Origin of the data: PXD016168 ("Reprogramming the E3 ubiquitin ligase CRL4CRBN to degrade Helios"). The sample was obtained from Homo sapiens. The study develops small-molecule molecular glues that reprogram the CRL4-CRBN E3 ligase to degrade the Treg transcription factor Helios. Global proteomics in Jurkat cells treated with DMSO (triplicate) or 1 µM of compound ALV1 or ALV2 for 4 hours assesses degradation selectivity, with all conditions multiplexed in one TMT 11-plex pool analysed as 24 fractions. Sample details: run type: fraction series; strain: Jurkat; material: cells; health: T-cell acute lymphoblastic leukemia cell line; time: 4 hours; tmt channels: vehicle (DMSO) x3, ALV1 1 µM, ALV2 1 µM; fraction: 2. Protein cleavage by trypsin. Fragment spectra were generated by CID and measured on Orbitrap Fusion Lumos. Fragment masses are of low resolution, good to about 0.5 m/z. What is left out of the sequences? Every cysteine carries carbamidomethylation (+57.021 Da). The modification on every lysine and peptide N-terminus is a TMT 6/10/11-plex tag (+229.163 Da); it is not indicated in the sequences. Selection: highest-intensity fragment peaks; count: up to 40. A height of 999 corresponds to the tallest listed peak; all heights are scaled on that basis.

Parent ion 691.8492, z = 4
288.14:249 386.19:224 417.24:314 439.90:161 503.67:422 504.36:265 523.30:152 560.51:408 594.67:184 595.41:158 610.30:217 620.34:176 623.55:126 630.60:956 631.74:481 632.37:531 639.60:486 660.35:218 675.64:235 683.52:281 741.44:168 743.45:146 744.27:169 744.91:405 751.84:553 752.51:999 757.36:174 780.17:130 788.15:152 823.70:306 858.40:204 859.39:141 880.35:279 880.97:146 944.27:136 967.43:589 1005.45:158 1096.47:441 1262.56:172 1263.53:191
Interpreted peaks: 386.19 y3 +PNR | 523.30 y4 +H | 610.30 y5 +S | 757.36 y6 +F | 858.40 y7 +T | 1005.45 y8 +F | 1262.56 y10 +PC | 744.27 y12++ +PQ | 780.17 y13++ +A | 823.70 y14++ +S | 944.27 y16++ +QL | 675.64 y17+++ +H | 741.44 b4 | 439.90 b5++ +H | 560.51 b7++ +QL | 639.60 b9++ +SA | 751.84 b11++ +PQ | 503.67 b6++ or y8++ | 880.35 b13++ or y15++ | 859.39 y7 isotope
Likeliest peptide: LHNFHQLSAPQPCFTFSHPNR (prob. 99%)
Mods: only the fixed ones
Calculated mass: 2763.3655 Da
Precursor mass error: +0.8 ppm
Explained intensity: 41%
Bonds covered: 12 of 20
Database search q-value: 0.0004
Source protein: Protein arginine N-methyltransferase 5 (PRMT5, O14744)
Species: Homo sapiens
Neutral mass: 2763.368 Da
Stretches of unproven order: L1-F4, Q6-L7, P10-Q11, P12-C13, P19-R21